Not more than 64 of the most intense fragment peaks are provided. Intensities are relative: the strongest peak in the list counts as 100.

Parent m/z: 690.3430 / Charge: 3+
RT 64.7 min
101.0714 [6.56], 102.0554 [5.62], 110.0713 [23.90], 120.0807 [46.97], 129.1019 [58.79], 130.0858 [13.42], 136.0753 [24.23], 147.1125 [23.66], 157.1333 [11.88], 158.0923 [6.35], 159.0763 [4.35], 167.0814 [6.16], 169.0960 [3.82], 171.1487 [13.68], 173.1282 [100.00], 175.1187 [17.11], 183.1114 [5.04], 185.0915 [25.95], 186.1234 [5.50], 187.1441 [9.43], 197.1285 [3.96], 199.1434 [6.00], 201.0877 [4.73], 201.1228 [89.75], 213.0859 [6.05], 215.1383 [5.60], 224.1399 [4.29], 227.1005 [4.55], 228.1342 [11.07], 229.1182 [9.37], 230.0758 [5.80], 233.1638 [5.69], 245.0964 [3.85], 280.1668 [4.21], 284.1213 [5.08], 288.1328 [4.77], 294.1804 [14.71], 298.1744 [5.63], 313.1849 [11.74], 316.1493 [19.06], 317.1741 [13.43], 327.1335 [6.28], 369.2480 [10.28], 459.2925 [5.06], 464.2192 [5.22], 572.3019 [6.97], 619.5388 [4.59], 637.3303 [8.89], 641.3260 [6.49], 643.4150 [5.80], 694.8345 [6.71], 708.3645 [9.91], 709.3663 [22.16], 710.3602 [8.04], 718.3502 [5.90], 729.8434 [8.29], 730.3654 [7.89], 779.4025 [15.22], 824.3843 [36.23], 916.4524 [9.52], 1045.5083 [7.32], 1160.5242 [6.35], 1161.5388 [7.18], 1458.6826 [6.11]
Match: KNDTLSASSLDLDGATWFK (confidence 90%)
Modified residues: none | Formula: C91H141N23O32 | Mass error: -2.0 ppm | Share of listed intensity explained: 30% | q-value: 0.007 | Protein match: Uncharacterized protein (HMPREF9195_01318, A0AA87NPZ7) | Position in protein: 796-814 | Precursor neutral mass: 2068.007 Da | Order taken from the database: K1-L5, S6-A7, S8-L12, G14-W17
Fragment ions: 147.1125 [y1+]; 294.1804 [y2+]; 709.3663 [y6+]; 824.3843 [y7+]; 572.3019 [b5+]; 730.3654 [b7+]; 129.1019 [y1-H2O+]; 130.0858 [y1-NH3+]; 641.3260 [b6-H2O+]; 316.1493 [internal SLD]; 120.0807 [imm. F]
Likely interfering peptide: TVLPSIANLDEHAASEVFR [z=3] - 175.1187 [y1+]; 201.1228 [b2+]; 637.3303 [y5+]; 708.3645 [y6+]; 779.4025 [y7+]; 1045.5083 [y9+]; 1160.5242 [y10+]

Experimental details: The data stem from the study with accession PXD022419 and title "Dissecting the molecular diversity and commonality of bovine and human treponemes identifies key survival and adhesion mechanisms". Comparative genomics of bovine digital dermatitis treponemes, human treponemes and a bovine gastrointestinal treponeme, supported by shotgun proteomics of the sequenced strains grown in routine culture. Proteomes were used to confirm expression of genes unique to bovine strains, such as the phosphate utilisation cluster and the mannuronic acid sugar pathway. Conditions of this sample: material: cell pellet. Proteolysis: trypsin. Data were collected on Q Exactive.